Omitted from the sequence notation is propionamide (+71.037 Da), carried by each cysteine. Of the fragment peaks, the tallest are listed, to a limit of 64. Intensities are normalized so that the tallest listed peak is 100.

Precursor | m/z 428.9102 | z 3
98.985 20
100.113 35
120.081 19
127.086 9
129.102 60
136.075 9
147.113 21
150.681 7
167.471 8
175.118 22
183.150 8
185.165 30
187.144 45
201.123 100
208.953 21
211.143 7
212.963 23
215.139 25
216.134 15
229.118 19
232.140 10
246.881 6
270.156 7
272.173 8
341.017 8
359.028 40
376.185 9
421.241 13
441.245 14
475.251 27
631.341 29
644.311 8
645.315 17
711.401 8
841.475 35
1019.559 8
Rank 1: DLSKPIGVVNDK
Reliability: 99%
Mods: none
Precursor mass error: +0.2 ppm
Matched intensity: 43%
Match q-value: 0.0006
From protein: Neurobeachin like 1 (NBEAL1, G3N3Y1)
Protein positions: 2088-2099
Order not fixed by the main ion series: D1-L2, S3-K4, P5-I6, N10-D11
Ion assignments: 129.102 y1-H2O; 147.113 y1; 201.123 a2; 229.118 b2; 376.185 y3; 421.241 y8^2; 475.251 y4; 631.341 y6; 711.401 b7; 841.475 y8

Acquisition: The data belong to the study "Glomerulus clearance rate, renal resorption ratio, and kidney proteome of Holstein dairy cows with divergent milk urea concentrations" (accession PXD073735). The sample material stems from Bos taurus. Recorded for this sample: strain: German Holstein; material: kidney cortex and medulla; medium: total mixed ration, 15% crude protein. The digest was prepared with trypsin. Data were collected on Q Exactive HF.